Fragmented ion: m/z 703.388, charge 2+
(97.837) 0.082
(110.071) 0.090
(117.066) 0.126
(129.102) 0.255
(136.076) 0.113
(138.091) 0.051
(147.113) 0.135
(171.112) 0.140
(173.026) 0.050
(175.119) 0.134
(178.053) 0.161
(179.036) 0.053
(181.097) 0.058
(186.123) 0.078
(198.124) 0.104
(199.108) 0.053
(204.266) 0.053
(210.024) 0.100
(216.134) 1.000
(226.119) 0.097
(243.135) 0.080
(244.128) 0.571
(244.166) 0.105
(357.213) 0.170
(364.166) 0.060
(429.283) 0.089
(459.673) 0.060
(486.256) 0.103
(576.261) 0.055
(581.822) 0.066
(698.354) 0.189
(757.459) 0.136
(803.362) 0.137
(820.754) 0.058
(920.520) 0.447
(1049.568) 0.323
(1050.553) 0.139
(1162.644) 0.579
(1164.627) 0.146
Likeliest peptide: (+57.02)-SVLEYSAGLGKPK - low, 55%; other - low, 45%
Measured neutral mass: 1404.761 Da
Labelled peaks: a1 117.066, y1-H2O 129.102, immonium Y 136.076, y1 147.113, internal GL 171.112, internal GK 186.123, a2 216.134, b2-H2O 226.119, internal LE 243.135, b2 244.128, y2 244.166, b3 357.213, y4 429.283, b4 486.256, y11++ 581.822, y8 757.459, y9 920.520, y10 1049.568, y11 1162.644

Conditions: The biological source of the sample is Flavobacterium johnsoniae. Experimental condition: strain: CJ1827 (streptomycin-resistant derivative of ATCC 17061); material: cell lysate; medium: Casitone Yeast Extract (CYE); extract: anti-GFP co-immunoprecipitation after DSSO cross-linking. Proteins were subjected to digestion with trypsin. The mass spectrometer used for acquisition was Q Exactive Plus. Where isotope peaks gave a fragment's charge, it was converted to its singly charged m/z.